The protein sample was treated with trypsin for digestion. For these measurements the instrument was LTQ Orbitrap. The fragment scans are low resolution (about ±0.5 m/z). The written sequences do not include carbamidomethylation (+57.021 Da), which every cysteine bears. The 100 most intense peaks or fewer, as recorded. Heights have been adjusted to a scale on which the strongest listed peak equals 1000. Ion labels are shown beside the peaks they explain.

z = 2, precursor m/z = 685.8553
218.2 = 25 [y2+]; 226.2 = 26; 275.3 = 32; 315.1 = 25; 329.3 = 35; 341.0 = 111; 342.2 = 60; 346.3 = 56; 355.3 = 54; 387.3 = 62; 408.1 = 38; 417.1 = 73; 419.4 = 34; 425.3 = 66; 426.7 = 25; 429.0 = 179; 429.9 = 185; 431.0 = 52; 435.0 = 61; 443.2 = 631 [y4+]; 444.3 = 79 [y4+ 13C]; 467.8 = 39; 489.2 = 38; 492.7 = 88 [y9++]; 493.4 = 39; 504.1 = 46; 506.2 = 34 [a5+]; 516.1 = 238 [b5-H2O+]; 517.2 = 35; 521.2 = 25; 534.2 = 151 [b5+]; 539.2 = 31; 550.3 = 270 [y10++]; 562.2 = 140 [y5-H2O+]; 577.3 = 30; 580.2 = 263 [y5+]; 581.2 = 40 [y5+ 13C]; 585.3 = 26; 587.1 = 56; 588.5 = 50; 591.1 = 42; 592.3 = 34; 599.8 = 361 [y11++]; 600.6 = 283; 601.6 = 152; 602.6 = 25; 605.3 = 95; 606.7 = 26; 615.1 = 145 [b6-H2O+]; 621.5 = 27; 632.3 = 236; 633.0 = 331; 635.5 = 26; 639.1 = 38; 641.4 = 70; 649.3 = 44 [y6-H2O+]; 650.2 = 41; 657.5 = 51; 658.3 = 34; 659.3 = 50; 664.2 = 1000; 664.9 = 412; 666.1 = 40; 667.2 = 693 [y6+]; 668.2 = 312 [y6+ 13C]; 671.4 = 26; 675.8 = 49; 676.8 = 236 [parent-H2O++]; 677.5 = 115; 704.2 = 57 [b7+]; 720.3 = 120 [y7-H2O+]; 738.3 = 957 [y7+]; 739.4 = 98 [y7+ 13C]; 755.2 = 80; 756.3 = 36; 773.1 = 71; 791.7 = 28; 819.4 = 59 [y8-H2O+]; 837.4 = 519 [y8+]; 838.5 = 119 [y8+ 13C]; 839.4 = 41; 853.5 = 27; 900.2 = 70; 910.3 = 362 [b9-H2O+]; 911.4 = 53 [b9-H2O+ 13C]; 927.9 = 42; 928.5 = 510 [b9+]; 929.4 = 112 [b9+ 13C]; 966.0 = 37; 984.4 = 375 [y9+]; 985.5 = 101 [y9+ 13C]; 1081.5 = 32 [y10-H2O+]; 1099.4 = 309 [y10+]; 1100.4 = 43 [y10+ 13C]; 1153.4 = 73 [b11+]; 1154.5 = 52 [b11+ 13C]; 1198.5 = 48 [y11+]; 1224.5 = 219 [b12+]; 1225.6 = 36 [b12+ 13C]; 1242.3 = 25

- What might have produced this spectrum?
  TAVDFVASHPQAK, probability 0.99

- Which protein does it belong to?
  Acyl carrier protein (OSJNBa0007A06.12, Q6AUP3), residues 546 to 558 (other genes whose proteins hold it: 1).